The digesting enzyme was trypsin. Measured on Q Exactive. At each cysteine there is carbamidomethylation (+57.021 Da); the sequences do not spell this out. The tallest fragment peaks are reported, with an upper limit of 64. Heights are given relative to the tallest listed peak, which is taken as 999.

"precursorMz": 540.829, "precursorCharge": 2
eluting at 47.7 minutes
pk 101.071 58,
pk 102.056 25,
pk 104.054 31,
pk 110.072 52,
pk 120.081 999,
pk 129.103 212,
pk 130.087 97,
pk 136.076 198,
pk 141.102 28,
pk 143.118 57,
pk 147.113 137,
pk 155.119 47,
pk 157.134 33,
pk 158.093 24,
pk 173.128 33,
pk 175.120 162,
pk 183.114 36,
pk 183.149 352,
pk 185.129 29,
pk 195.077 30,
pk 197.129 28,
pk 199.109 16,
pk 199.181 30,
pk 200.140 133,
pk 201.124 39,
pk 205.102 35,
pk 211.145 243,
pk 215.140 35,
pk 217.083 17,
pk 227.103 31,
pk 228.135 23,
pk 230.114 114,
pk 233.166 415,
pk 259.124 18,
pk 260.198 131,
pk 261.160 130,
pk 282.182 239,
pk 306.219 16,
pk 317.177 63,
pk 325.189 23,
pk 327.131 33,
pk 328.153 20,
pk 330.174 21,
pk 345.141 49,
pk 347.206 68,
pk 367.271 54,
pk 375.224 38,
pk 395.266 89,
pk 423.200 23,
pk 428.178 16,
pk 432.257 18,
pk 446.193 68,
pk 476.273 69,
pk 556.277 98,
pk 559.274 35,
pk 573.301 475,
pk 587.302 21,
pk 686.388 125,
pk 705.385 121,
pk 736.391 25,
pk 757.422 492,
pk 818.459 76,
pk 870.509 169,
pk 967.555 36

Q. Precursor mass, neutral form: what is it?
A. A neutral mass of 1079.643 Da follows from (m/z − 1.00728) × 2.

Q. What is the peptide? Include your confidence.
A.
1) LPIAIPETAR [99%]

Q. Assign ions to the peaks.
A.
102.056: imm. E
158.093: y1-17
175.120: y1
183.149: a2
211.145: b2
282.182: int PIA
306.219: b3-18
328.153: int PET
347.206: y3
367.271: a4
395.266: b4
556.277: y5-17
573.301: y5
686.388: y6
757.422: y7
870.509: y8
967.555: y9
Likely also present: FLLTQTDIK (2+, m/z 539.81): y1 147.113, y2 260.198, b2 261.160, y3 375.224, y4 476.273, y6 705.385, y7 818.459